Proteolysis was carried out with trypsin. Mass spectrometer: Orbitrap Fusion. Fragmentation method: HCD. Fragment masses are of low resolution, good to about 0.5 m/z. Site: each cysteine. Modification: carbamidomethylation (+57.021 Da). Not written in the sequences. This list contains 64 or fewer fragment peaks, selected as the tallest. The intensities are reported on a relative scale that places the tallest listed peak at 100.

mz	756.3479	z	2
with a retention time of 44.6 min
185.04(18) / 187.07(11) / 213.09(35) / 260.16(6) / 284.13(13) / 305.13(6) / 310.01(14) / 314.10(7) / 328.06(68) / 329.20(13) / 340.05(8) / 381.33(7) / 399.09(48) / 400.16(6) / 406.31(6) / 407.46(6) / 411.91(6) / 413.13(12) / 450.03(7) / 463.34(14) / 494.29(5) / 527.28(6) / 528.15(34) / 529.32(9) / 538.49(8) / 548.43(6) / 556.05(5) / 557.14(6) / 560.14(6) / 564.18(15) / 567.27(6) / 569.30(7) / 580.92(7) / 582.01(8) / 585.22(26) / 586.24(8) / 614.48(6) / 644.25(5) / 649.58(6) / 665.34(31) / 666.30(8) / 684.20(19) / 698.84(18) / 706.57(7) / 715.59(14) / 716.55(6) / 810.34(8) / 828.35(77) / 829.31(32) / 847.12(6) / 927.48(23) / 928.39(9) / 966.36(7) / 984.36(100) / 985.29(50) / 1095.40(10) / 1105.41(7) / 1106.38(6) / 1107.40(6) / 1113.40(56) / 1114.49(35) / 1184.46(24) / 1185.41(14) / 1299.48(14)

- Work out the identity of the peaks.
  y3 +SAK (305.13) | y4 +T (406.31) | y5 +G (463.34) | y6 +T (564.18) | y7 +T (665.34) | y8 +Y (828.35) | y9 +V (927.48) | y10 +G (984.36) | y11 +E (1113.40) | y12 +A (1184.46) | y13 +D (1299.48) | y14++ +P (698.84) | b2 +DP (213.09) | b3 +D (328.06) | b4 +A (399.09) | b5 +E (528.15) | b6 +G (585.22) | b7 +V (684.20) | b8 +Y (847.12) | y8-H2O (810.34) | y10-H2O (966.36) | y11-H2O (1095.40) | b3-H2O (310.01) | b6-H2O (567.27) | a2 (185.04) | b4 iso1 (400.16) | b5 iso1 (529.32) | b6 iso1 (586.24) | y8 iso1 (829.31) | y9 iso1 (928.39) | y10 iso1 (985.29) | y11 iso1 (1114.49) | y12 iso1 (1185.41)

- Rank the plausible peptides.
  DPDAEGVYTTGTSAK, confident